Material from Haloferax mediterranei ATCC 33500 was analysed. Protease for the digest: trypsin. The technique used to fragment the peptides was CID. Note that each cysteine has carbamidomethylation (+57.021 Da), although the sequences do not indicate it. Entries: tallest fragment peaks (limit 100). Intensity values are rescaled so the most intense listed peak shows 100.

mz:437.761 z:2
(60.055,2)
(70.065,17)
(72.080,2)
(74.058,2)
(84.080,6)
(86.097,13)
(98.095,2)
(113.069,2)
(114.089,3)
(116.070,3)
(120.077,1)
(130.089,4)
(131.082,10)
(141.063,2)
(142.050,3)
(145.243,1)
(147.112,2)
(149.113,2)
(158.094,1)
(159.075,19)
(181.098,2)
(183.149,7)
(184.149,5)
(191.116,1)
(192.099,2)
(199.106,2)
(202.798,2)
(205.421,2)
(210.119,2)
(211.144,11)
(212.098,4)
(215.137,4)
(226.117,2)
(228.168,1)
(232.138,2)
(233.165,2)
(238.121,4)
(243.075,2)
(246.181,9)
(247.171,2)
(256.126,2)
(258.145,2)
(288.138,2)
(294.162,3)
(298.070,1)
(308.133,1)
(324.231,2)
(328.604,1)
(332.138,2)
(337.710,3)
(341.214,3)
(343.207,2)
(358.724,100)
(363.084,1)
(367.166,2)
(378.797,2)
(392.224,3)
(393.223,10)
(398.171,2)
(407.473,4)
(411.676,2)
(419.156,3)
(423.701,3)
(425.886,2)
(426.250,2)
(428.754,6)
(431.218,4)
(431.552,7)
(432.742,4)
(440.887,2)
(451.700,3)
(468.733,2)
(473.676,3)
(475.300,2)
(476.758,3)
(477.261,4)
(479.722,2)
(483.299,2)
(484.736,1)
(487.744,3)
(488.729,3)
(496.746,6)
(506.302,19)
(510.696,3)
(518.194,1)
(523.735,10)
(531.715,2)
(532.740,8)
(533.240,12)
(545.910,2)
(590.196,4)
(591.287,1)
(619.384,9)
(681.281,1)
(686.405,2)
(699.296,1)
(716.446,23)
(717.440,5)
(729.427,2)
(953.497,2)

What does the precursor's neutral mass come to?
873.507 Da = 2 × (m/z − 1.00728).

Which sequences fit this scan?
GTPLLFAR
Estimated confidence: 95%
Alternatives: none close

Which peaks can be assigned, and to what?
70.065 is imm(P), 74.058 is imm(T), 86.097 is imm(L/I), 120.077 is imm(F), 131.082 is a2, 141.063 is b2-H2O, 158.094 is y1-NH3, 159.075 is b2, 181.098 is int TP-H2O, 183.149 is int PL-CO, 199.106 is int TP, 211.144 is int PL, 238.121 is b3-H2O, 256.126 is b3, 358.724 is y6++, 393.223 is y3, 428.754 is prec-H2O++, 506.302 is y4, 619.384 is y5, 716.446 is y6

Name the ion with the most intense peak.
Peak at m/z 358.724, assigned y6++: the last 6 residues (PLLFAR), charge 2+.

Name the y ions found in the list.
y3, y4, y5 and y6.

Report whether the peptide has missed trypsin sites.
No.